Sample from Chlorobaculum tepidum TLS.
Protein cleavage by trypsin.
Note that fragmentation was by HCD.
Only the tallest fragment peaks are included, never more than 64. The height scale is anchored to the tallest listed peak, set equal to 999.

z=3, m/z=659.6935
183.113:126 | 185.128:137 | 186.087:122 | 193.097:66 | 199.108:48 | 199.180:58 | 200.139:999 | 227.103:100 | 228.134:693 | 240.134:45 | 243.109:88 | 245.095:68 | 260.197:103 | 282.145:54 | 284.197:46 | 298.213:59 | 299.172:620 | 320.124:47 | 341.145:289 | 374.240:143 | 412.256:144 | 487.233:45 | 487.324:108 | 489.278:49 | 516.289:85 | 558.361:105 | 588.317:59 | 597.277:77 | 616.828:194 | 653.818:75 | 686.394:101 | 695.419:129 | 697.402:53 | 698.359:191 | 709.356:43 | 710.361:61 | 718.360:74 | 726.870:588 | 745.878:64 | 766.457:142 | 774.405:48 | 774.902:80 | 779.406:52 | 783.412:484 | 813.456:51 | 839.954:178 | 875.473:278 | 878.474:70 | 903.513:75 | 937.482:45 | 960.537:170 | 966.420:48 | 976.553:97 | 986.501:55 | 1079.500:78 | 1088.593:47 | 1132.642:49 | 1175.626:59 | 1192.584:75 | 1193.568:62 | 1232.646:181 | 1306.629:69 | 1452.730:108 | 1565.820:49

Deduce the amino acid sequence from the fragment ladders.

Neutral precursor mass: 1976.059 Da, from m/z 659.6935 at charge 3+.

y series | from C-terminus | start H2O + H+ (19.018):
y2 260.197: +241.179 = a gap that fits K + L/I (order open)
y3 374.240: +114.043 = N
y4 487.324: +113.084 = L/I
y5 558.361: +71.037 = A
y6 695.419: +137.058 = H
y7 766.457: +71.038 = A
y8 903.513: +137.056 = H
y9 960.537: +57.024 = G
y10 1088.593: +128.056 = Q
y11 1175.626: +87.033 = S
y12 1232.646: +57.020 = G
y14 1452.730: +220.084 = a gap that fits G + Y (order open)
y15 1565.820: +113.090 = L/I
From the last y ion to the whole peptide (MH+): 411.25 = a gap (residues unknown)

b series from the N-terminal end, starting value H+ (1.007):
b2 228.134: +227.127 = a gap that fits A + R, or L/I + N, or Q + V (order open)
b3 299.172: +71.038 = A
b4 412.256: +113.084 = L/I

So far the sequence reads [227.127]ALL[220.084]GSQGHAHALN[241.179], with masses in place of the unread parts. Leu and Ile weigh the same, so both are written L.

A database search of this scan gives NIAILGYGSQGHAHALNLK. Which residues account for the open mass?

227.127: NI, 227.127 by calculation
220.084: GY, 220.085 by calculation
241.179: LK, 241.179 by calculation
The whole peptide comes to 1976.059 Da, against 1976.059 measured.

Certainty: secure
Ions assigned:
a2+: 200.139
b2+: 228.134
b3+: 299.172
y14++: 726.870
y15++: 783.412
y17++: 875.473
y12++: 616.828
y13++: 698.359
y12+: 1232.646
y16++: 839.954
y9+: 960.537
b4+: 412.256
y3+: 374.240
y7+: 766.457
internal IA: 185.128
y6+: 695.419
internal QG: 186.087
y14+: 1452.730
y4+: 487.324
y5+: 558.361
y2+: 260.197
y15-NH3++: 774.902
y8+: 903.513
y14-NH3++: 718.360
b15++: 745.878
b14++: 710.361
y11++: 588.317
y11+: 1175.626
internal IAI: 298.213
b3-NH3+: 282.145
y15+: 1565.820
y15-H2O++: 774.405
y10+: 1088.593
internal ILG: 284.197